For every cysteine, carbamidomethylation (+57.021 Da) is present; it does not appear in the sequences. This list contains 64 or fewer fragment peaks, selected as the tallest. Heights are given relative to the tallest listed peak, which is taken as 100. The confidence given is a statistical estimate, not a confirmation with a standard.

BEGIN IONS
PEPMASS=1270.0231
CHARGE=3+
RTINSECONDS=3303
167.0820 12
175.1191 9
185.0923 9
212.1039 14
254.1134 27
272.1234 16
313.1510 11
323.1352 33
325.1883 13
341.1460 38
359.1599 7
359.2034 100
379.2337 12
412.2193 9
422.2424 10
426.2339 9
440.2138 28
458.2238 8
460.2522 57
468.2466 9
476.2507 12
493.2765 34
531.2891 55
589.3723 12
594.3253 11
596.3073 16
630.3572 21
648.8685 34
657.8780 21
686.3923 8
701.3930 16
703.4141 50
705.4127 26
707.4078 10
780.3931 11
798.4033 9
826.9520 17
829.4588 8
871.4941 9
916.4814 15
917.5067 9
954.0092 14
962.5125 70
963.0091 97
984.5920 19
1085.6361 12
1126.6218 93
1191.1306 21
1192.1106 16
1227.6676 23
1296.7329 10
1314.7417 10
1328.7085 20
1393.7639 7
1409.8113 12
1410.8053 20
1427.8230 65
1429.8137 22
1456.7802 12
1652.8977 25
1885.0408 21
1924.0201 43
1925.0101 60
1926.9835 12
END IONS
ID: NPPLAPIPALTQTLPSSSVPSSPVQTTPLSQAVATPSR
P(correct): 99%
Not ruled out: none in contention
Mods: none; Elemental formula: C168H279N45O55; Calculated monoisotopic mass: 3807.0418 Da; Share of listed intensity explained: 79%; Bonds covered: 23 of 37; Order taken from the database: N1-P2, P3-L4, P6-I7, P8-A9, Q12-T13, P15-V19, P20-S22, P23-V24, P28-L29, P36-S37
Peak labels: 175.1191 (y1) | 359.2034 (y3) | 460.2522 (y4) | 531.2891 (y5) | 630.3572 (y6) | 701.3930 (y7) | 829.4588 (y8) | 916.4814 (y9) | 1126.6218 (y11) | 1227.6676 (y12) | 1328.7085 (y13) | 1456.7802 (y14) | 1652.8977 (y16) | 826.9520 (y16++) | 1924.0201 (y19) | 962.5125 (y19++) | 1191.1306 (y24++) | 212.1039 (b2) | 422.2424 (b4) | 493.2765 (b5) | 703.4141 (b7) | 871.4941 (b9) | 984.5920 (b10) | 1085.6361 (b11) | 1314.7417 (b13) | 1427.8230 (b14) | 1885.0408 (b19) | 476.2507 (b5-NH3) | 686.3923 (b7-NH3) | 1296.7329 (b13-H2O) | 1409.8113 (b14-H2O) | 1410.8053 (b14-NH3) | 167.0820 (int(PS-H2O)) | 185.0923 (int(PS)) | 254.1134 (int(PSS-H2O)) | 272.1234 (int(PSS)) | 325.1883 (int(PVQ)) | 379.2337 (int(PPLA)) | 412.2193 (int(SPVQ)) | 426.2339 (int(PVQT)) | 458.2238 (int(PSSSV)) | 468.2466 (int(PSSPV)) | 589.3723 (int(PPLAPI)) | 596.3073 (int(PSSPVQ)) | 963.0091 (y19++ M+1) | 1925.0101 (y19 M+1)

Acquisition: The sample was taken from Homo sapiens. The protein sample was treated with trypsin for digestion. The data were collected using HCD fragmentation.